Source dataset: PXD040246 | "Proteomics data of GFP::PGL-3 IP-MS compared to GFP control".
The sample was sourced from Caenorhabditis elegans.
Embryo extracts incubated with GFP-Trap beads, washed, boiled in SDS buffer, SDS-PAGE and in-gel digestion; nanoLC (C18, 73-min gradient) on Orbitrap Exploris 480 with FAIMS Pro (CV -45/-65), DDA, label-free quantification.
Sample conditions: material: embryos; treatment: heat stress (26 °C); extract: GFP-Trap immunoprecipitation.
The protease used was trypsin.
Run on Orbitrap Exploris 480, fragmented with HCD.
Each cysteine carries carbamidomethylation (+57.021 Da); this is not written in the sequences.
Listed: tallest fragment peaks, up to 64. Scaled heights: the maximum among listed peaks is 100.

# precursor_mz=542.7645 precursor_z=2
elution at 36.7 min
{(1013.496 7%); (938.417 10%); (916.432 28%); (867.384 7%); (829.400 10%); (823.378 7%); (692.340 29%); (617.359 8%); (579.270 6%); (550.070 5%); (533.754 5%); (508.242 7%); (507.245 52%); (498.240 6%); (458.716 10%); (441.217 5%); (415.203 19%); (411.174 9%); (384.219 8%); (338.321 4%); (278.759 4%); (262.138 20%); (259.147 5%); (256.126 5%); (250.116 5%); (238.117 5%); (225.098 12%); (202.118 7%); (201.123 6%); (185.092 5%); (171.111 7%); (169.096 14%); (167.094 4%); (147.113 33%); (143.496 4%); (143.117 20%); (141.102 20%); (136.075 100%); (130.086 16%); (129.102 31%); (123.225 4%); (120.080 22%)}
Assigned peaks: 147.113 (y1 +K), 262.138 (y2 +D), 692.340 (y5 +WML), 829.400 (y6 +H), 415.203 (y6++), 916.432 (y7 +S), 458.716 (y7++), 507.245 (y8++ +P), 169.096 (b2 +AP), 256.126 (b3 +S), 579.270 (b5 +HW), 938.417 (b8 +MLD), 129.102 (y1-H2O), 130.086 (y1-NH3), 498.240 (y8-H2O++), 238.117 (b3-H2O), 141.102 (a2), 533.754 (precursor-H2O++), 185.092 (PS internal), 225.098 (SH internal), 411.174 (SHW internal)
Assignment: APSHWMLDK - confident
Mods: none; Molecular formula: C49H73N13O13S; Mass error: -2.5 ppm; Share of listed intensity explained: 58%; From protein: Small ribosomal subunit protein eS4 (rps-4, Q9N3X2); Residues: 13-21; Taxon: Caenorhabditis elegans; Precursor neutral mass: 1083.514 Da; Termini: one end was not made by the enzyme; Stretches of unproven order: M6-L7